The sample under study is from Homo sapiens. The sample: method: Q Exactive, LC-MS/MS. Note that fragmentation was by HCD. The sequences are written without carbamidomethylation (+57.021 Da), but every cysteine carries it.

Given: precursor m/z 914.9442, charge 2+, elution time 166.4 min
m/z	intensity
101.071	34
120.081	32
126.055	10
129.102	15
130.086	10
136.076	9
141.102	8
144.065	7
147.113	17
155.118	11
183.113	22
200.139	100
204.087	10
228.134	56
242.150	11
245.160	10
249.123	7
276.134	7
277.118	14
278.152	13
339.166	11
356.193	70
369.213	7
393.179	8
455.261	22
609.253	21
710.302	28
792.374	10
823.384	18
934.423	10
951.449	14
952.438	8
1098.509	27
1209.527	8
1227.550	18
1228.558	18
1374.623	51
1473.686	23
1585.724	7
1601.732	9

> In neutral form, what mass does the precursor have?
Computed: 1827.874 Da. Method: (m/z − 1.00728) × 2.

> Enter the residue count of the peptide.
The peptide has 15 residues.

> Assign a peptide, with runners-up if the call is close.
NIQVFEFQLTSEDMK (firm)

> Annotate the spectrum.
147.113 is y_1 | 278.152 is y_2 | 393.179 is y_3 | 609.253 is y_5 | 710.302 is y_6 | 823.384 is y_7 | 951.449 is y_8 | 1098.509 is y_9 | 1227.550 is y_10 | 1374.623 is y_11 | 1473.686 is y_12 | 1601.732 is y_13 | 228.134 is b_2 | 356.193 is b_3 | 455.261 is b_4 | 129.102 is y_1-H2O | 130.086 is y_1-NH3 | 934.423 is y_8-NH3 | 792.374 is y_13-H2O(2+) | 339.166 is b_3-NH3 | 200.139 is a_2 | 242.150 is IQ internal | 249.123 is FE-CO internal | 276.134 is FQ internal | 277.118 is FE internal | 101.071 is imm(Q) | 120.081 is imm(F) | 1228.558 is y_10 13C